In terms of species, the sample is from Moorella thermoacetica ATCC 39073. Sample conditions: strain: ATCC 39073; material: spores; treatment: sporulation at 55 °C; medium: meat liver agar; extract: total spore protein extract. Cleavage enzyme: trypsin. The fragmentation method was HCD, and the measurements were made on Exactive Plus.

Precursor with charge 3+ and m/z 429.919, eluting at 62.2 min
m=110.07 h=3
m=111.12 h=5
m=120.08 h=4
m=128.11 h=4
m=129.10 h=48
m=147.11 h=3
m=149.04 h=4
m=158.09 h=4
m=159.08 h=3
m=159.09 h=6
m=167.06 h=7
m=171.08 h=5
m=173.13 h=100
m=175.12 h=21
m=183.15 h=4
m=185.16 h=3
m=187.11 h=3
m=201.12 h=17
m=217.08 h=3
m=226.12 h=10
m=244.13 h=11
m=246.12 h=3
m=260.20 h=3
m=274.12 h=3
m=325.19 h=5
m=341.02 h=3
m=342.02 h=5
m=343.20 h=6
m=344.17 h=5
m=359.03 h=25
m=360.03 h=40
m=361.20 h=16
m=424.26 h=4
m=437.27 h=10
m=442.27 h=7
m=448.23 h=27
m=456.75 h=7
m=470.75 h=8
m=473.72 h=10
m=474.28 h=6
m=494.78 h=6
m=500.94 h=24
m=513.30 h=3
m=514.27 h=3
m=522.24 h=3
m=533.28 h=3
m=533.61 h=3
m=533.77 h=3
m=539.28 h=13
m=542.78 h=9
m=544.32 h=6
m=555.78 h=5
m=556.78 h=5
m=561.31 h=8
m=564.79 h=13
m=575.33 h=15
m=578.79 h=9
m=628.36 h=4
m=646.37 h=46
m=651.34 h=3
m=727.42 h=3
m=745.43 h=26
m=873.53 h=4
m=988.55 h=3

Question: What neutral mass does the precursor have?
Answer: 1286.735 Da; that is (m/z − 1.00728) times 3.

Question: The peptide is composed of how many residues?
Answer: Length: 11 residues.

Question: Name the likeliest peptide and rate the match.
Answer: SLVDKVATLWR
P(correct): 99%

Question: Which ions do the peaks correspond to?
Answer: a2 at 173.13 | y5 at 646.37 | y6 at 745.43 | y1 at 175.12 | b2 at 201.12 | y2 at 361.20 | y4 at 575.33 | int. DK at 244.13 | y7 2+ at 437.27 | int. VDKV at 442.27 | int. VDK at 343.20 | y9 2+ at 544.32 | imm(W) at 159.09 | y8 2+ at 494.78 | y3 at 474.28 | y2-NH3 at 344.17 | y7 at 873.53 | y5-H2O at 628.36 | y1-NH3 at 158.09 | y6-H2O at 727.42 | y8 at 988.55

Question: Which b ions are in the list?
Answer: b2.

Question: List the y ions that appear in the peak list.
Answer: y1, y2, y3, y4, y5, y6, y7, y8 and y9.

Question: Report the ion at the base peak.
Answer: m/z 173.13 is due to a2, that is, the first 2 residues (SL), charge 1+, minus CO.

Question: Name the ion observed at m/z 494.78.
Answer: What appears at m/z 494.78 is y8 2+, namely the last 8 residues (DKVATLWR), charge 2+.